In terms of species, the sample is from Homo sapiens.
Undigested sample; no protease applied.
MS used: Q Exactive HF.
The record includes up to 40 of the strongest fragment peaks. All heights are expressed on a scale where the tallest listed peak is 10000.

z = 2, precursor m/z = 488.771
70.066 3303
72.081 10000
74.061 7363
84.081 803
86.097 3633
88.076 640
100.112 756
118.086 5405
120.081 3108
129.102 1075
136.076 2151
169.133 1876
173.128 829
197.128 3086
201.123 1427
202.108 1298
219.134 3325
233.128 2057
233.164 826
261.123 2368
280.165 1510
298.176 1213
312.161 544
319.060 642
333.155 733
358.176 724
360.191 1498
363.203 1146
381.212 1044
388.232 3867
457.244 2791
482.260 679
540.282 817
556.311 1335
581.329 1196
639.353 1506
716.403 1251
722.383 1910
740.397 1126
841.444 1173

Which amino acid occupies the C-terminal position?
V, that is, valine.

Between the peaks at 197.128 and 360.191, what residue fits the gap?
With a residue mass of 163.063, tyrosine (Y) matches the gap of 163.063.

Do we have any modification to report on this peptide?
None.

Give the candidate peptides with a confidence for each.
VPYPVTTTV (prob. 0.99)

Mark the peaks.
immonium P: 70.066
immonium V: 72.081
immonium T: 74.061
y1: 118.086
immonium Y: 136.076
a2: 169.133
b2: 197.128
y2-H2O: 201.123
y2: 219.134
internal PY-CO: 233.128
internal PY: 261.123
internal PVT-H2O: 280.165
internal PVT: 298.176
internal PYP: 358.176
b3: 360.191
b4: 457.244
b5: 556.311
b6-H2O: 639.353
b7-H2O: 740.397
b8-H2O: 841.444

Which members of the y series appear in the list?
y1 and y2.